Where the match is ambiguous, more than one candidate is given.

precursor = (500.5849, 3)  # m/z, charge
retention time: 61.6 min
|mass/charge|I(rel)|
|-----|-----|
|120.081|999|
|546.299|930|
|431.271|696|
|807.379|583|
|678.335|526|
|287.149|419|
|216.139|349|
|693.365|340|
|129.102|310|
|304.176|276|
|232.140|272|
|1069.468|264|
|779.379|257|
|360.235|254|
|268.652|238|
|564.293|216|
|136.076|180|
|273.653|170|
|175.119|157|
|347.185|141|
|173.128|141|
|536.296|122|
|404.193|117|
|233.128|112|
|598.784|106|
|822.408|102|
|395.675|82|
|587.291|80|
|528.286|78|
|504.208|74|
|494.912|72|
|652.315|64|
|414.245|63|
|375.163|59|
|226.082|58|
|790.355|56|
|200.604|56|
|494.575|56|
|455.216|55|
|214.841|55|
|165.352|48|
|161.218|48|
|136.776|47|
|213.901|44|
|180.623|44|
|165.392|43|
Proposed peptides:
1. FRPYNEFDAKGR | near certain, 99%
Modifications: none | Explained intensity: 85% | Order not fixed by the main ion series: F1-R2, P3-Y4
Matched peaks:
* 175.119 = y1
* 232.140 = y2
* 360.235 = y3
* 180.623 = y3²⁺
* 431.271 = y4
* 216.139 = y4²⁺
* 546.299 = y5
* 273.653 = y5²⁺
* 693.365 = y6
* 347.185 = y6²⁺
* 822.408 = y7
* 598.784 = y10²⁺
* 304.176 = b2
* 564.293 = b4
* 678.335 = b5
* 807.379 = b6
* 404.193 = b6²⁺
* 1069.468 = b8
* 414.245 = y4-NH3
* 528.286 = y5-H2O
* 287.149 = b2-NH3
* 790.355 = b6-NH3
* 395.675 = b6-NH3²⁺
* 536.296 = a4
* 779.379 = a6
* 494.575 = precursor-H2O³⁺
* 494.912 = precursor-NH3³⁺
* 504.208 = PYNE internal
* 120.081 = F immonium
* 136.076 = Y immonium

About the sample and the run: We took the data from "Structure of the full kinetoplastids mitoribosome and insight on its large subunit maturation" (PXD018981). Species listed for the study: Leishmania tarentolae and Trypanosoma cruzi cruzi. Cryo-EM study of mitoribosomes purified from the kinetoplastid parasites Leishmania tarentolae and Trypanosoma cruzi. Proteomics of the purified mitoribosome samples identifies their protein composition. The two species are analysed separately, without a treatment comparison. Protein cleavage by trypsin. The spectra were recorded on Q Exactive.